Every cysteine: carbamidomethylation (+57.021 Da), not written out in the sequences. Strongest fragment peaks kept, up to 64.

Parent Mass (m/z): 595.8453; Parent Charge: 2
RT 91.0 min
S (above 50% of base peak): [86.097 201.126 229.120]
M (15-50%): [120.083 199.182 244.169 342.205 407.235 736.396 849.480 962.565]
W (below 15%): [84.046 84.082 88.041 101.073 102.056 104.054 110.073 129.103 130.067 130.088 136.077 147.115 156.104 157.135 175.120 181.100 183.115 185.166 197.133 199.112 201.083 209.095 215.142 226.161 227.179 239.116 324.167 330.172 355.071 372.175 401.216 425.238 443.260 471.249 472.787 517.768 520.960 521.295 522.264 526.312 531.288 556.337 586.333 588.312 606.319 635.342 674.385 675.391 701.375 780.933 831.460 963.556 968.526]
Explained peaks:
147.115  y1
244.169  y2
407.235  y3
522.264  y4
635.342  y5
736.396  y6
849.480  y7
425.238  y7++
962.565  y8
229.120  b2
342.205  b3
556.337  b5
129.103  y1-H2O
130.088  y1-NH3
831.460  y7-H2O
472.787  y8-H2O++
88.041  a1
201.126  a2
199.182  IL-CO internal
215.142  LT internal
227.179  IL internal
84.082  immonium K-NH3
86.097  immonium L/I
136.077  immonium Y
Suggested sequence: DILLTLDYPK, confident
Formula: C56H91N11O17
Calculated monoisotopic mass: 1189.6594 Da
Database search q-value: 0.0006
Taxon: Homo sapiens
Observed mass: 1189.676 Da
Cleavage: one end was not made by the enzyme

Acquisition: The specimen is from Homo sapiens. Sample conditions: strain: HK-2; material: cells. The peptides result from digestion with trypsin. Data were collected with HCD fragmentation on Q Exactive.